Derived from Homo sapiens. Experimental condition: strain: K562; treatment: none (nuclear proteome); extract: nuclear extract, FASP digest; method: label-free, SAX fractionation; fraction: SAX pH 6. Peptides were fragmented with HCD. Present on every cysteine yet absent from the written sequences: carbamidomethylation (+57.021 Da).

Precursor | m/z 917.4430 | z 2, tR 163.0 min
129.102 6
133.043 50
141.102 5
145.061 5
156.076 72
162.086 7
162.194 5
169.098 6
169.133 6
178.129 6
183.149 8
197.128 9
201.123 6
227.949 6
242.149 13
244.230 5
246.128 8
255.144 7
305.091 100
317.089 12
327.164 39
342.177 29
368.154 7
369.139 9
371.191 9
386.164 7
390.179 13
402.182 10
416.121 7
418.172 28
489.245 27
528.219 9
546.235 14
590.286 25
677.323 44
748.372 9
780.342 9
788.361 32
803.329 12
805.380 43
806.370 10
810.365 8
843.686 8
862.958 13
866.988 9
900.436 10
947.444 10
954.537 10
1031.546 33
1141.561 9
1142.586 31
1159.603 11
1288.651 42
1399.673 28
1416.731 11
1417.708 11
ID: SGCIQEQLLQSTFSVH
Posterior probability: 99%
Precursor error: -0.7 ppm | Protein's organism: Homo sapiens
What each peak is:
133.043,imm. C(cam)
145.061,b2
156.076,y1
242.149,internal IQ
255.144,y2
305.091,b3
342.177,y3
368.154,internal QEQ-H2O
371.191,internal IQE
386.164,internal QEQ
390.179,a4
402.182,internal CIQ
418.172,b4
489.245,y4
528.219,b5-H2O
546.235,b5
590.286,y5
677.323,y6
788.361,y7-NH3
803.329,b7
805.380,y7
1031.546,y9
1142.586,y10-NH3
1159.603,y10
1288.651,y11
1399.673,y12-NH3